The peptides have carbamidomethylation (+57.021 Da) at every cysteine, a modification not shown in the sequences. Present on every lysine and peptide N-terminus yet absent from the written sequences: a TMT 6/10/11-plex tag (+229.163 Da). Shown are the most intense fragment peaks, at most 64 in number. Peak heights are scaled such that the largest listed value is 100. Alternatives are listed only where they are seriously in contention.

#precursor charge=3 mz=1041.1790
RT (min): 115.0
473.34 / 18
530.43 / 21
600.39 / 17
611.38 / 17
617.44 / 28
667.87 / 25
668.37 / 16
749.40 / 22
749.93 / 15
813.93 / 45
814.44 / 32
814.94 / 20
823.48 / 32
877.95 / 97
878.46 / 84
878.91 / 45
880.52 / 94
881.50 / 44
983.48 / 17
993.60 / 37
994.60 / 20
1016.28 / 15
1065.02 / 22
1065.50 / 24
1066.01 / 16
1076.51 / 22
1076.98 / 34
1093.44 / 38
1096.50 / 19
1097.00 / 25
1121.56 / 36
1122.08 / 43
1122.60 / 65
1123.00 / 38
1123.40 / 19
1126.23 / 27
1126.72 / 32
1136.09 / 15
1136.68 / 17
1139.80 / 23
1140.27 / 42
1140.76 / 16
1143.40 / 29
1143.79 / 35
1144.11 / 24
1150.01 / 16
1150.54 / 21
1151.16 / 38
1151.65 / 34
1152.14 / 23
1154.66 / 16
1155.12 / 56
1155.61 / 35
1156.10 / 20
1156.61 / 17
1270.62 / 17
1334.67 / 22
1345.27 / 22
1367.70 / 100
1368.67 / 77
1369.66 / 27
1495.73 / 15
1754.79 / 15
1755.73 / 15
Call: RVDSGCWMIYEQPNYLGPQYFLR
Reliability: 0.99
Modified residues: only the fixed ones
Elemental formula: C140[13C]4H210N35[15N]O38S2
Theoretical neutral mass: 3120.5153 Da
Backbone bonds with an ion: 11 of 22
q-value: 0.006
Order not fixed by the main ion series: R1-D3, S4-M8, P18-R23
Interpreted peaks: 1367.70 (y11), 877.95 (b12++), 880.52 (y7), 813.93 (b11++), 881.50 (y7 isotope), 993.60 (y8), 1121.56 (b16++), 823.48 (y6), 667.87 (b9++), 1334.67 (b9), 749.40 (b10++), 1065.02 (b15++), 1150.54 (b17++), 994.60 (y8 isotope), 600.39 (b3), 611.38 (b8++), 983.48 (b14++), 1270.62 (y10), 1755.73 (b12 isotope), 1495.73 (y12), 1754.79 (b12)

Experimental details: The study's record names Homo sapiens and Bos taurus. Sample details: material: eye lens; extract: tryptic peptides, high-pH reversed-phase fraction; fraction: 4. Digested with trypsin. Acquisition details: instrument Orbitrap Fusion Lumos, fragmentation CID. Fragment tolerance: 0.5 m/z.